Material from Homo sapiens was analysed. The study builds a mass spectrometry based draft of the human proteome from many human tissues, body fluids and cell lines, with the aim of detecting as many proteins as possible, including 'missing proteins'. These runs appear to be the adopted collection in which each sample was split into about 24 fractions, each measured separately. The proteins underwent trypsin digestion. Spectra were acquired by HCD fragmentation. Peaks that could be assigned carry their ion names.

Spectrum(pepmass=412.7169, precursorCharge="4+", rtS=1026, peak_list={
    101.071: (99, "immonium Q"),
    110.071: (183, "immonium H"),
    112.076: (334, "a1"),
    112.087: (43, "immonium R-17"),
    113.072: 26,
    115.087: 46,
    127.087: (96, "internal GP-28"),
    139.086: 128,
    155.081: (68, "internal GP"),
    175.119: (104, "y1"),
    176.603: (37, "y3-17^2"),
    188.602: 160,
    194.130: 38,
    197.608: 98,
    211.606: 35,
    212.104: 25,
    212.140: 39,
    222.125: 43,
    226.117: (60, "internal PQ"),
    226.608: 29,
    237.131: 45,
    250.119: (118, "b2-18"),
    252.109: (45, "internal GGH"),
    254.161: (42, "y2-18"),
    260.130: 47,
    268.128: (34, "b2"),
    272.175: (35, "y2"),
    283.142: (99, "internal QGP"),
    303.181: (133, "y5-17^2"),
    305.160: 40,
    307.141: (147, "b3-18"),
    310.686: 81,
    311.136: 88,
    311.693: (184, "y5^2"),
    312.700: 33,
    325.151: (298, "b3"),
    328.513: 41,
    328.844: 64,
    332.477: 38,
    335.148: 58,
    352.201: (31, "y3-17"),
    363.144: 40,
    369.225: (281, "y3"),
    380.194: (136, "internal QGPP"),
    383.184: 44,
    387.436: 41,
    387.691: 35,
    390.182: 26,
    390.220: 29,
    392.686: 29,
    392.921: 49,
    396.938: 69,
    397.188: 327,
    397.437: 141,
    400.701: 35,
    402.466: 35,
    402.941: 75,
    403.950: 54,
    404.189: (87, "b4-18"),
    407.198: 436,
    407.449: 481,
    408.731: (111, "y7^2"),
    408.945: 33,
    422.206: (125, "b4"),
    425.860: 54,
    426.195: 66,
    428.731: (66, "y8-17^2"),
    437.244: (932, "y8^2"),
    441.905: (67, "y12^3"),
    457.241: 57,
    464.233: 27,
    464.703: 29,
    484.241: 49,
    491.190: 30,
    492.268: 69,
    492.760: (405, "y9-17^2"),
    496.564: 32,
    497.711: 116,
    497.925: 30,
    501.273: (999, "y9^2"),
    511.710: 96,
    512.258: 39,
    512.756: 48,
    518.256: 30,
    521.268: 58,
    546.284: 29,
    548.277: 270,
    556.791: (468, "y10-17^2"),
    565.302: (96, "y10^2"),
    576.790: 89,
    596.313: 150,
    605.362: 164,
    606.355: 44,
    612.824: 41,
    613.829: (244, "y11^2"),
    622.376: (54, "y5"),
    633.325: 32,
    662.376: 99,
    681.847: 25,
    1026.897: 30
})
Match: (ac)-PQGPPQQGGHPRPPR, firm, 99%
Modified residues: acetylation on the N-terminus
Monoisotopic mass: 1646.8390 Da
Mass error: -0.3 ppm
Share of listed intensity explained: 56%
Bonds covered: 11 of 14
Species: Homo sapiens
Measured neutral mass: 1646.838 Da
Residues the ladder does not order: P1-Q2, G9-H10, P11-R12